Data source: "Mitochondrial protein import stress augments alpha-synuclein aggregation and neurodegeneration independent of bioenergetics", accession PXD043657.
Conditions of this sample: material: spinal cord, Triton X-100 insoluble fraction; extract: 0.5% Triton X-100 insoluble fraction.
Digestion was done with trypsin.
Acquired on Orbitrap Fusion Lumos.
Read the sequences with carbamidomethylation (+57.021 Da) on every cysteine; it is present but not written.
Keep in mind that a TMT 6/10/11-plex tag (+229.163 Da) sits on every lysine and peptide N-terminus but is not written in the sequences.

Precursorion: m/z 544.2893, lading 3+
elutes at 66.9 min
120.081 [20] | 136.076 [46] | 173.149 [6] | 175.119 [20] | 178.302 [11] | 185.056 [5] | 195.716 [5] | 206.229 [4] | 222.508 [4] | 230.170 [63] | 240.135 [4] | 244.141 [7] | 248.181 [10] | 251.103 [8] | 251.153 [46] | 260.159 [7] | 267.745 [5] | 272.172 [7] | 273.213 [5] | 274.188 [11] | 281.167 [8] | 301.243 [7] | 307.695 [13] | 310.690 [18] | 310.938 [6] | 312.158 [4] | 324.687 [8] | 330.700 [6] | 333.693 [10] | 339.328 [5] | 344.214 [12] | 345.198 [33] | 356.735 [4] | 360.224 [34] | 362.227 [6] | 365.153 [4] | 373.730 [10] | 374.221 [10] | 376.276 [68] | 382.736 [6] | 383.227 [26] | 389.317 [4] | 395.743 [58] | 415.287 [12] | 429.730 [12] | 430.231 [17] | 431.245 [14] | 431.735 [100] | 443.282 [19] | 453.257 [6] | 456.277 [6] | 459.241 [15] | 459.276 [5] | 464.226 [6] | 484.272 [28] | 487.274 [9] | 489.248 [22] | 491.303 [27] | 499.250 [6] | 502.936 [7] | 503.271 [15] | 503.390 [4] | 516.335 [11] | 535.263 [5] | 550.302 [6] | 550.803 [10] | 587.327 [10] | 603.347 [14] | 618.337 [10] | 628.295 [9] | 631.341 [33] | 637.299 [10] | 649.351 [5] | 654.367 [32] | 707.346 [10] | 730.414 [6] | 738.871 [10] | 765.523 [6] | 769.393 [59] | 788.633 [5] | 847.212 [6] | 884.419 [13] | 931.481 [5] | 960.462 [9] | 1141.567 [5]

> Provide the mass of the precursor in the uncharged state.
1629.846 Da, where the mass equals 3 times (m/z − 1.00728).

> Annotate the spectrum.
imm. F at 120.081, imm. Y at 136.076, tag ion at 230.170, b2^2 at 251.153, b3^2 at 324.687, b1 at 345.198, b4^2 at 374.221, y1 at 376.276, b5^2 at 431.735, b2-17 at 484.272, b6^2 at 489.248, y2 at 491.303, b8^2 at 628.295, b3-17 at 631.341, y3 at 654.367, b4-17 at 730.414, y4 at 769.393, y5 at 884.419, b6-17 at 960.462

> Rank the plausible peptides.
DRFVN[+0.9840]DYDK
Confidence: very strong, 99%

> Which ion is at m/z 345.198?
m/z 345.198 is identified as b1, representing the first residue (D), charge 1+.

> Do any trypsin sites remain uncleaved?
Missed sites: 1, after R2.